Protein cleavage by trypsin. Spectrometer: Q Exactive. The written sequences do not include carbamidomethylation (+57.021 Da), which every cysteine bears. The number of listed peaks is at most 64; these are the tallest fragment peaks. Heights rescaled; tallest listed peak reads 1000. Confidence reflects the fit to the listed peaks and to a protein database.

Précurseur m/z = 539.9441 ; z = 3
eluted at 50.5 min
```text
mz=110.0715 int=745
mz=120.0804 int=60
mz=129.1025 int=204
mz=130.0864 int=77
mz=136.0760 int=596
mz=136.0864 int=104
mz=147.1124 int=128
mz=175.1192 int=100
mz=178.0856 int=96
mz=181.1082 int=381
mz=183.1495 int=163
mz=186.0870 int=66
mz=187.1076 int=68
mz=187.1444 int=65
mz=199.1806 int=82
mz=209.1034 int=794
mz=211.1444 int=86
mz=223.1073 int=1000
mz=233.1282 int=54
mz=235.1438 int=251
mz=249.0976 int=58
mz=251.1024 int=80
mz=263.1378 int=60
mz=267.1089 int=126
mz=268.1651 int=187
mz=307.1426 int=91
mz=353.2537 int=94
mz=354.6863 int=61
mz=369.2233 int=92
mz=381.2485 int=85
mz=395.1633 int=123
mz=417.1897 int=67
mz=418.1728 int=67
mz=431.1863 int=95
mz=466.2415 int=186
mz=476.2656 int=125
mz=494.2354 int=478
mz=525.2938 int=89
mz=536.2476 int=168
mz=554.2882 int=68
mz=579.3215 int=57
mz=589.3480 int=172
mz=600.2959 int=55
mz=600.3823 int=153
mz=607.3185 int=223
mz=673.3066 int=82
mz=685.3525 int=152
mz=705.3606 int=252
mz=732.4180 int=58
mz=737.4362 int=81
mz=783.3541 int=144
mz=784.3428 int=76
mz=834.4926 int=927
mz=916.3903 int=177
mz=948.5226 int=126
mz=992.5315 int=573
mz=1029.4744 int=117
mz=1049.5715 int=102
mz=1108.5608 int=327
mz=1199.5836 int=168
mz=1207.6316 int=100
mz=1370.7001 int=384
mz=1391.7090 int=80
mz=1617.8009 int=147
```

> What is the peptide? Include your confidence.
HAPLGIIDQHTQCK
Confidence: 99%
Other possibilities: none found

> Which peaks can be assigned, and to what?
110.07: Imm-H
129.10: y1-H2O
130.09: y1-NH3
147.11: y1
181.11: a2
209.10: b2
268.17: PLG internal
307.14: y2
381.25: PLGI internal
417.19: y3-H2O
418.17: y3-NH3
476.27: b5
536.25: y4
589.35: b6
600.30: y10^2
673.31: y5
705.36: y12^2
783.35: y6-H2O
784.34: y6-NH3
916.39: y7
1029.47: y8
1199.58: y10
1391.71: y12-H2O
Likely also present: HEAGVITNADVTNPHQVVVR (4+), giving y1 175.12, b2 267.11, b4 395.16, b5 494.24, y5 600.38, b6 607.32, y6 737.44, y7 834.49